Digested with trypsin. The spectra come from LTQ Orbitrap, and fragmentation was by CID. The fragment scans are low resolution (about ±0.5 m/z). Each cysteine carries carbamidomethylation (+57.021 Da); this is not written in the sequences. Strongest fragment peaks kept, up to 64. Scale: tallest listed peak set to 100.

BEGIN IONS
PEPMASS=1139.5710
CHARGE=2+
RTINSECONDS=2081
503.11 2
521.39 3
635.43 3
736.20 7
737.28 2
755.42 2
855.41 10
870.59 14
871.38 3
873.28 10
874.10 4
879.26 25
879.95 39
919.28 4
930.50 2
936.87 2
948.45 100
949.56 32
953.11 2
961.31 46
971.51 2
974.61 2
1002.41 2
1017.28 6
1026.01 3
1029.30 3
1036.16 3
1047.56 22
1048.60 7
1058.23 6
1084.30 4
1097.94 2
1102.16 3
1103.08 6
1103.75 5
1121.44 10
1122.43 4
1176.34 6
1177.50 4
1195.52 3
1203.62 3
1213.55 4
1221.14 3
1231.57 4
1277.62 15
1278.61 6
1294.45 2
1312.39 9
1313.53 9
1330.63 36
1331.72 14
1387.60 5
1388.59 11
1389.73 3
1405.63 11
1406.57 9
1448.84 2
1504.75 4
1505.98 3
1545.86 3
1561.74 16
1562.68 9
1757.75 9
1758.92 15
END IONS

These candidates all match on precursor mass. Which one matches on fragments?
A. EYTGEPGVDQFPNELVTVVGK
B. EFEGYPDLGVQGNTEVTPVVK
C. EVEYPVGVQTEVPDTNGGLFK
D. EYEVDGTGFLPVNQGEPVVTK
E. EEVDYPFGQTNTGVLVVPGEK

Option C. In terms of matched b and y ions, the counts are 3 for A, 3 for B, 18 for C, 4 for D and 4 for E.

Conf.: very high
Annotation:
503.11,b4-18
521.39,y5
635.43,y6
736.20,y7
737.28,y7 isotope
855.41,b8-18
870.59,y17-18^2+
873.28,b8
874.10,b8 isotope
879.95,y17^2+
930.50,y9-18
948.45,y9
949.56,y9 isotope
961.31,y18^2+
1047.56,y10
1048.60,y10 isotope
1203.62,a11
1213.55,b11-18
1231.57,b11
1277.62,y12
1278.61,y12 isotope
1313.53,b12-17
1330.63,b12
1331.72,b12 isotope
1387.60,y13-18
1388.59,y13-17
1389.73,y13-17 isotope
1405.63,y13
1406.57,y13 isotope
1504.75,y14
1561.74,y15
1562.68,y15 isotope
1757.75,b16